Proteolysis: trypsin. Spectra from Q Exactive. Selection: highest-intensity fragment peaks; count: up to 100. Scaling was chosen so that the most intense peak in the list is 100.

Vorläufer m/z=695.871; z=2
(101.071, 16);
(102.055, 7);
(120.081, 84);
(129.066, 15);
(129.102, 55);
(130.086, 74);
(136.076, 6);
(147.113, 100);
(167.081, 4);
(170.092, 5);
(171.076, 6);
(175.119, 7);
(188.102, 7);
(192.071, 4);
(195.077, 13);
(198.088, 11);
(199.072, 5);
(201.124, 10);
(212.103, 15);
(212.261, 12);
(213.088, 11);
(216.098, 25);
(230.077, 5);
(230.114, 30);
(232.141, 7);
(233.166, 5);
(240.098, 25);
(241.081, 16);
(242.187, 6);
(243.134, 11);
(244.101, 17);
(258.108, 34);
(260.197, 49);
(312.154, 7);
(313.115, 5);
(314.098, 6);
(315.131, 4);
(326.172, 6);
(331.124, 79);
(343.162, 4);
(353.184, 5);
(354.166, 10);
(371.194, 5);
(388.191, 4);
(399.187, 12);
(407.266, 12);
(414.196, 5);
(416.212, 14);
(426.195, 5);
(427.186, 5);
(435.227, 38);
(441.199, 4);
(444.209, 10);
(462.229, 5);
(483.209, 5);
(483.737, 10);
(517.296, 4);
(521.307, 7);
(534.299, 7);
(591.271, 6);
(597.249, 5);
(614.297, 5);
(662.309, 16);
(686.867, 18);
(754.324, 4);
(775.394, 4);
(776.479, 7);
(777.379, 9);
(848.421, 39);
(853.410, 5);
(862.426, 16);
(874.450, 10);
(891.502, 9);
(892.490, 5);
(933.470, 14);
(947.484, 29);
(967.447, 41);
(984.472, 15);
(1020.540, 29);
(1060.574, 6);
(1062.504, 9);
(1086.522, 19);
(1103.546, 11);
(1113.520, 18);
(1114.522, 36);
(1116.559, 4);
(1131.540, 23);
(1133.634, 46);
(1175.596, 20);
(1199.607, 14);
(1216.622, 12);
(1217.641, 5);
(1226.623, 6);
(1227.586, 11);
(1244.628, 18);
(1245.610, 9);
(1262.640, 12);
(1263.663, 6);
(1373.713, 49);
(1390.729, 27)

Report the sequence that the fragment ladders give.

The precursor sits at m/z 695.871 with charge 2+, so the neutral mass is 1389.727 Da.

Start at 19.018 (water plus a proton) and follow the y series from the C-terminus:
y1 147.113: +128.095 = K
y2 260.197: +113.084 = L/I
y3 407.266: +147.069 = F
y4 521.307: +114.041 = N
y6 776.479: +255.172 = a gap that may be R + V (this step gives no order)
y7 891.502: +115.023 = D
y8 1020.540: +129.038 = E
y9 1133.634: +113.094 = L/I
From: last y ion; to: whole peptide (MH+); difference: 257.10 = a gap that may be A + W, or E + Q (this step gives no order)

b series from the N-terminal end, starting value H+ (1.007):
b2 258.108: +257.101 = a gap that may be A + W, or E + Q (this step gives no order)
b3 371.194: +113.086 = L/I
b ion 984.472: +613.278 = a gap, not read here
b ion 1131.540: +147.068 = F
b ion 1244.628: +113.088 = L/I
Subtracting water and the last b ion from MH+: 128.10 = K

Putting the steps together: {257.101}LED{255.172}NFLK. This is not a full sequence. L is written for L/I.

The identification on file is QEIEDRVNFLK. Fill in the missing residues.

257.101 Da is QE, whose residues add up to 257.101.
255.172 Da is RV, whose residues add up to 255.170.
The peptide's calculated mass is 1389.725 Da.

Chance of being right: 99%
Fragment annotation:
101.071: a1
102.055: imm(E)
120.081: imm(F)
129.102: y1-H2O
130.086: y1-NH3
147.113: y1
230.114: a2
240.098: b2-H2O
241.081: b2-NH3
242.187: y2-H2O
243.134: internal EI
258.108: b2
260.197: y2
353.184: b3-H2O
354.166: b3-NH3
371.194: b3
407.266: y3
483.209: b4-NH3
483.737: b8-H2O(2+)
521.307: y4
597.249: b5-H2O
614.297: b10-NH3(2+)
686.867: precursor-H2O(2+)
776.479: y6
853.410: b7-NH3
891.502: y7
967.447: b8-NH3
984.472: b8
1020.540: y8
1103.546: a9
1113.520: b9-H2O
1114.522: b9-NH3
1131.540: b9
1133.634: y9
1226.623: b10-H2O
1227.586: b10-NH3
1244.628: b10
1390.729: precursor